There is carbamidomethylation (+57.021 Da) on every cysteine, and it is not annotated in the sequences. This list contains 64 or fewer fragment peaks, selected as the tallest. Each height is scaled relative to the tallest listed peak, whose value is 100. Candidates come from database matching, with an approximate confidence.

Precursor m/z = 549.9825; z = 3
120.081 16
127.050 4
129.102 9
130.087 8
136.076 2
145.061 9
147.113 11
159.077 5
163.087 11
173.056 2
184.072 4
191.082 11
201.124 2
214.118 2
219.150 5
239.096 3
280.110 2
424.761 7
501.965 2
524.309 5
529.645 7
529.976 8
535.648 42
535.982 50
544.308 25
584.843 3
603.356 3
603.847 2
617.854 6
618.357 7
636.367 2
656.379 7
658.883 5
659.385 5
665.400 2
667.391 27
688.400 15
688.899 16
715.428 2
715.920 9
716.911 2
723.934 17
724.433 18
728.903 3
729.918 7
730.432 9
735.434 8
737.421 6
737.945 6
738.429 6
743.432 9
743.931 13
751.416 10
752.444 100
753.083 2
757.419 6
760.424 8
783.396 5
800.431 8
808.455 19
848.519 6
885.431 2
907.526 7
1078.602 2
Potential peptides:
  (+43.01)-TGLVRTEIVRWFK (confident, 99%)
Mods: carbamylation on the N-terminus
Elemental formula: C76H122N22O19
Precursor error: +0.0 ppm
Matched intensity: 54%
Protein: Zinc fingers and homeoboxes protein 2 (ZHX2, Q9Y6X8)
Taxon: Homo sapiens
Measured neutral mass: 1646.926 Da
Peak assignments: immonium F (120.081); y1-H2O+ (129.102); y1-NH3+ (130.087); b1+ (145.061); y1+ (147.113); b2-H2O+ (184.072); y6++ (424.761); y12+++ (501.965); p-NH3+++ (544.308); b10++ (584.843); y9++ (617.854); y9++ isotope (618.357); y4+ (636.367); y10-NH3++ (658.883); y10-NH3++ isotope (659.385); y10++ (667.391); y11-NH3++ (715.428); y11++ (723.934); y11++ isotope (724.433); y5+ (735.434); y12-H2O++ (743.432); y12-NH3++ (743.931); b12++ (751.416); y12++ (752.444); b7-NH3+ (783.396); b7+ (800.431); y6+ (848.519); y8+ (1078.602)

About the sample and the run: The origin of the sample is Homo sapiens. Sample conditions: strain: U2OS; treatment: untreated; time: 0 h; extract: His10-SUMO-2 conjugate purification (denaturing). Enzyme used for proteolysis: trypsin. Fragment ions were generated by HCD.